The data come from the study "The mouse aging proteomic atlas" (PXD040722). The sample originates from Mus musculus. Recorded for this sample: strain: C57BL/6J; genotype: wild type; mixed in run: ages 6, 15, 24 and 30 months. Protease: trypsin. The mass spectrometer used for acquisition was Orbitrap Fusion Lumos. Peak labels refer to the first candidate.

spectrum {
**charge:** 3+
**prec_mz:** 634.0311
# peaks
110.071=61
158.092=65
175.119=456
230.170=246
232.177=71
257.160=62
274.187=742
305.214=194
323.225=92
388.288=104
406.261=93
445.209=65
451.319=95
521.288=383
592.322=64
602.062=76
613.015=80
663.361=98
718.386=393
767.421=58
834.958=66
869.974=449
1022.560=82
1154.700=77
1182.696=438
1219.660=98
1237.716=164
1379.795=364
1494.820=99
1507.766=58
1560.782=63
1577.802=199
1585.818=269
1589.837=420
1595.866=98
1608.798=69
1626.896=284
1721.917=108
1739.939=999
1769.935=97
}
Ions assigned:
y1-NH3 158.09
y1 175.12
y2-NH3 257.16
y2 274.19
whole tag 305.21
b1 406.26
int. PFAE 445.21
b2 521.29
b3 592.32
b4 663.36
y6 718.39
a6 1154.70
b6 1182.70
y8 1237.72
y10 1379.80
y11 1494.82
b10 1626.90
Candidates:
* [TMTpro]-TDAASK[TMTpro]PFAEVR | near certain
Elemental formula: C72[13C]14H140N18[15N]4O25
Error: +0.2 ppm
Intensity explained: 51%
Bond coverage: 7 of 11
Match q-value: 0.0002
Taxon: Mus musculus
Precursor neutral mass: 1899.071 Da
Stretches of unproven order: S5-K6, P7-E10